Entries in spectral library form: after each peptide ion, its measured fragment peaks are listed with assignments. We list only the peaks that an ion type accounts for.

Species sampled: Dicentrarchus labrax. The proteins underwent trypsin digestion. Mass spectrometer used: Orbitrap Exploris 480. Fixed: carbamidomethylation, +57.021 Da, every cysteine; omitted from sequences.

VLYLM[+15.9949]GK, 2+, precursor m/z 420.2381
(129.102,12) [y1-H2O] (130.086,3) [y1-NH3] (136.076,19) [imm(Y)] (147.113,6) [y1] (185.165,100) [a2]
(186.124,2) [y2-H2O] (204.134,10) [y2] (205.064,2) [int M[+15.9949]G] (213.160,24) [b2] (249.160,10) [int LY-CO]
(261.127,2) [int LM[+15.9949]] (277.155,9) [int LY] (287.171,18) [y3-CH4SO] (314.161,2) [y5++] (318.150,1) [int LM[+15.9949]G]
(333.158,3) [y3-H2O] (351.169,30) [y3] (370.706,1) [y6++] (390.237,2) [int LYL] (400.256,8) [y4-CH4SO]
(424.189,6) [int YLM[+15.9949]] (464.254,25) [y4] (481.211,1) [int YLM[+15.9949]G] (537.275,1) [int LYLM[+15.9949]] (563.319,53) [y5-CH4SO]
(627.317,68) [y5] (676.403,15) [y6-CH4SO] (740.400,22) [y6]
Est. probability: 99%

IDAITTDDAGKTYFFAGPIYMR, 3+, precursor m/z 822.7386
(120.081,40) [imm(F)] (136.076,23) [imm(Y)] (157.134,17) [int AI-CO] (159.076,5) [int DA-CO] (175.120,16) [y1]
(185.129,6) [int AI] (186.124,13) [int GK] (187.072,7) [int DA] (187.144,5) [int IT-CO] (197.129,6) [int IT-H2O]
(201.124,17) [a2] (215.138,8) [int IT] (229.118,84) [b2] (237.124,5) [int TY-CO] (265.119,6) [int TY]
(272.160,11) [a3] (283.140,4) [y4-NH3++] (300.155,100) [b3] (306.160,6) [y2] (332.110,5) [int TDD]
(340.186,8) [y5++] (385.244,23) [a4] (401.201,8) [int DAIT] (403.144,4) [int TDDA] (413.245,8) [b4]
(433.155,8) [int TTDD] (469.223,12) [y3] (514.289,5) [b5] (582.303,4) [y4] (679.360,33) [y5]
(719.350,4) [y6-NH3] (736.381,73) [y6] (747.381,5) [y12++] (775.895,6) [y13++] (807.419,60) [y7]
(811.409,8) [y14++] (868.928,8) [y15++] (926.435,9) [y16++] (954.484,56) [y8] (976.964,19) [y17++]
(1018.482,8) [y18-H2O++] (1027.490,56) [y18++] (1084.033,16) [y19++] (1101.553,50) [b11] (1110.532,4) [y20-H2O++]
(1119.561,10) [y20++] (1168.554,4) [y21-NH3++] (1177.062,19) [y21++] (1202.586,5) [b12] (1247.579,4) [y10-NH3]
(1264.616,37) [y10] (1347.656,6) [b13-H2O] (1365.669,55) [b13] (1493.755,5) [y12] (1494.770,5) [y12 isotope]
(1550.780,15) [y13] (1621.812,4) [y14]
Est. probability: 99%

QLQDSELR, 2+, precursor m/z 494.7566
(158.093,8) [y1-NH3] (175.119,100) [y1] (214.155,51) [a2] (224.140,29) [b2-H2O] (225.123,18) [b2-NH3]
(242.150,16) [b2] (288.203,48) [y2] (352.198,7) [b3-H2O] (353.178,12) [b3-NH3] (365.182,22) [y6-H2O++]
(417.246,11) [y3] (467.227,7) [b4-H2O] (485.754,96) [parent-H2O++] (487.250,7) [y4-NH3] (504.279,53) [y4]
(601.297,9) [y5-H2O] (619.305,74) [y5] (683.306,8) [b6-H2O] (729.355,9) [y6-H2O] (730.336,44) [y6-NH3]
(860.455,14) [y7]
Est. probability: 99%

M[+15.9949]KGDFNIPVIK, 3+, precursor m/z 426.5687
(120.081,30) [imm(F)] (129.102,19) [y1-H2O] (130.086,11) [y1-NH3] (147.113,30) [y1] (169.133,26) [int PV-CO]
(183.149,4) [int IP-CO] (197.128,57) [int PV] (211.144,1) [int IP] (212.140,4) [b2-CH4SO] (224.595,1) [b4++]
(228.662,27) [y4++] (242.185,7) [y2-H2O] (260.197,52) [y2] (262.119,2) [int FN] (276.137,7) [b2]
(285.203,2) [y5++] (310.211,19) [int IPV] (346.639,3) [b6-NH3++] (355.155,4) [b6++] (359.265,14) [y3]
(384.185,2) [b4-CH4SO] (434.167,3) [int GDFN] (448.185,16) [b4] (456.318,100) [y4] (531.257,4) [b5-CH4SO]
(569.400,6) [y5] (577.247,2) [b5-H2O] (595.255,15) [b5] (645.299,11) [b6-CH4SO] (683.448,3) [y6]
(691.290,2) [b6-H2O] (692.268,11) [b6-NH3] (709.296,49) [b6] (758.386,1) [b7-CH4SO] (805.352,4) [b7-NH3]
(822.385,3) [b7]
Est. probability: 99%

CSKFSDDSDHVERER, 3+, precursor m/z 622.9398
(120.080,14) [imm(F)] (133.043,15) [a1] (175.119,37) [y1] (216.134,14) [int SK] (220.075,22) [a2]
(225.098,9) [int DH-CO] (230.635,8) [y3++] (248.070,13) [b2] (253.093,13) [int DH] (358.156,9) [b3-H2O]
(376.164,9) [b3] (404.707,8) [y6-NH3++] (413.220,70) [y6++] (505.228,7) [b4-H2O] (514.249,52) [y8++]
(523.232,11) [b4] (571.762,41) [y9++] (616.936,27) [parent-H2O+++] (617.263,40) [parent-NH3+++] (629.275,31) [y10++]
(672.793,72) [y11++] (737.819,20) [y12-NH3++] (746.326,100) [y12++] (810.378,27) [y13++] (810.878,31) [y13++ isotope]
(1042.382,8) [b9]
Est. probability: 99%

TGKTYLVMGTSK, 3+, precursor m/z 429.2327
(129.102,39) [y1-H2O] (130.087,6) [y1-NH3] (136.076,10) [imm(Y)] (147.113,13) [y1] (159.077,8) [b2]
(186.123,5) [int GK] (189.069,4) [int MG] (203.123,8) [int VM-CO] (216.134,12) [y2-H2O] (231.117,3) [int VM]
(234.145,35) [y2] (237.122,4) [int TY-CO] (265.120,9) [int TY] (269.163,5) [b3-H2O] (287.174,15) [b3]
(290.117,6) [int MGT] (317.184,4) [y3-H2O] (332.688,4) [b6++] (335.193,15) [y3] (370.208,4) [b4-H2O]
(374.204,23) [y4-H2O] (377.151,3) [int MGTS] (378.205,8) [int TYL] (388.220,6) [b4] (392.214,68) [y4]
(505.243,11) [y5-H2O] (523.255,100) [y5] (533.275,11) [b5-H2O] (551.284,30) [b5] (622.325,32) [y6]
(636.375,8) [a6] (646.358,16) [b6-H2O] (664.368,62) [b6] (745.425,3) [b7-H2O] (763.438,17) [b7]
Est. probability: 99%